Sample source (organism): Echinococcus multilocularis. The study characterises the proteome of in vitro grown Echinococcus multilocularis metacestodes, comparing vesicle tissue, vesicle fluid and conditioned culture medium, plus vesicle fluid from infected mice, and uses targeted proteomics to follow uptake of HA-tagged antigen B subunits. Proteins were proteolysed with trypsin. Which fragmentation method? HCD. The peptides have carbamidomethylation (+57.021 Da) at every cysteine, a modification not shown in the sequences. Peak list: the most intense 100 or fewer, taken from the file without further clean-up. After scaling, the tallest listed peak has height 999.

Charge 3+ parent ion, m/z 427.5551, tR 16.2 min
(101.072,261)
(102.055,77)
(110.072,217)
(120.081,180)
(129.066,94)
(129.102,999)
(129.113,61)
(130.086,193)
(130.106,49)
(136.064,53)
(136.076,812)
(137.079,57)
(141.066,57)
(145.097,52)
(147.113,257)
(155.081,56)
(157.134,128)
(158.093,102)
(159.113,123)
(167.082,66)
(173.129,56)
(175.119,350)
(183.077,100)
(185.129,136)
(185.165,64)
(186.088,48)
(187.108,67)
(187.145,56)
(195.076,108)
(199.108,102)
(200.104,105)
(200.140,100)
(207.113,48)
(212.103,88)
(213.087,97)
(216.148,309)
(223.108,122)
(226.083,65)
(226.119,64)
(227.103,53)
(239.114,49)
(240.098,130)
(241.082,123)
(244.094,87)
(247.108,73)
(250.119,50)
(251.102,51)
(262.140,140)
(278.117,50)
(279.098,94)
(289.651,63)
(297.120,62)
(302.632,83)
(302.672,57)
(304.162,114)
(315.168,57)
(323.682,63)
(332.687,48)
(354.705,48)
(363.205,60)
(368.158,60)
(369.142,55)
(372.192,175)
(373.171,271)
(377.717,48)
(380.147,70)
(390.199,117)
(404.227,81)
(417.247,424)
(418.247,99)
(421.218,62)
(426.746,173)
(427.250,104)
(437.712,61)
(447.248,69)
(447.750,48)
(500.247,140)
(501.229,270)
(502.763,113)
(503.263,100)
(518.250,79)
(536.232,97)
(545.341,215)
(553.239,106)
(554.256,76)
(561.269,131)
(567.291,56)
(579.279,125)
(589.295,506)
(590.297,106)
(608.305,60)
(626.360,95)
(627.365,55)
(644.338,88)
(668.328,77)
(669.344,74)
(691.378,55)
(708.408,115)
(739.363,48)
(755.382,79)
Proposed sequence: AKYDTLAQQDK
Conf.: firm
Modified residues: none
Chemical formula: C55H89N15O20
Error: +2.1 ppm
Order not fixed by the main ion series: A1-K2, D4-T5, A7-Q8
Annotated peaks: 101.072 -> imm Q, 129.102 -> y1-H2O, 130.086 -> y1-NH3, 130.106 -> y1-H2O 13C, 136.076 -> imm Y, 137.079 -> imm Y 13C, 147.113 -> y1, 200.140 -> b2, 262.140 -> y2, 363.205 -> b3, 372.192 -> y3-H2O, 373.171 -> y3-NH3, 380.147 -> internal-YDT, 390.199 -> y3, 500.247 -> y4-H2O, 501.229 -> y4-NH3, 561.269 -> b5-H2O, 579.279 -> b5, 589.295 -> y5, 590.297 -> y5 13C